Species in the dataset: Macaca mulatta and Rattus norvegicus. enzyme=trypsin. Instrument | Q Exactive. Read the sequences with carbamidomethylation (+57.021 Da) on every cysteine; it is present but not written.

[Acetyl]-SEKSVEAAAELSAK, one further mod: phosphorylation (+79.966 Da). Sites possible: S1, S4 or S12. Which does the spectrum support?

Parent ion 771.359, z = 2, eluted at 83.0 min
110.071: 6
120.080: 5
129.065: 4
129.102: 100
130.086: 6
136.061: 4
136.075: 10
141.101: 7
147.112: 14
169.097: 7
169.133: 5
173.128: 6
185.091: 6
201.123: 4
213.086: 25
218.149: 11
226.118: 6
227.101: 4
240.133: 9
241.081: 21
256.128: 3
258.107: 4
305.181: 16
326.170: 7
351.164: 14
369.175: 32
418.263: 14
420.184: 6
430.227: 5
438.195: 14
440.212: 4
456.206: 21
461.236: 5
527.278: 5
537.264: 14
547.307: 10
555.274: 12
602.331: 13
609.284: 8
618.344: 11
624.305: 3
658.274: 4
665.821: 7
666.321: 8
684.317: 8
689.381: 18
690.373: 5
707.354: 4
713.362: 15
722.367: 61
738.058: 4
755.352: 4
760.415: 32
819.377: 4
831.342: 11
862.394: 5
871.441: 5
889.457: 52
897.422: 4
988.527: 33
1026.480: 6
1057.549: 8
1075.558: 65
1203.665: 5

Ion evidence (y12++ at 602.331, y11 at 1075.558 and y12 at 1203.665) fits S1, not S4. The signal assigned to y9 at 889.457, y10 at 988.527 and y11 at 1075.558 is compatible with S1 and not with S12. Modified at S1: [Acetyl]-S[Phospho]EKSVEAAAELSAK.

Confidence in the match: very strong
Labelled peaks:
m/z 129.102: y1-H2O
m/z 130.086: y1-NH3
m/z 147.112: y1
m/z 201.123: y2-NH3
m/z 218.149: y2
m/z 241.081: b2-H3PO4
m/z 305.181: y3
m/z 369.175: b3-H3PO4
m/z 418.263: y4
m/z 456.206: b4-H3PO4
m/z 547.307: y5
m/z 555.274: b5-H3PO4
m/z 602.331: y12++
m/z 618.344: y6
m/z 684.317: b6-H3PO4
m/z 689.381: y7
m/z 722.367: precursor-H3PO4++
m/z 755.352: b7-H3PO4
m/z 760.415: y8
m/z 871.441: y9-H2O
m/z 889.457: y9
m/z 897.422: b9-H3PO4
m/z 988.527: y10
m/z 1057.549: y11-H2O
m/z 1075.558: y11
m/z 1203.665: y12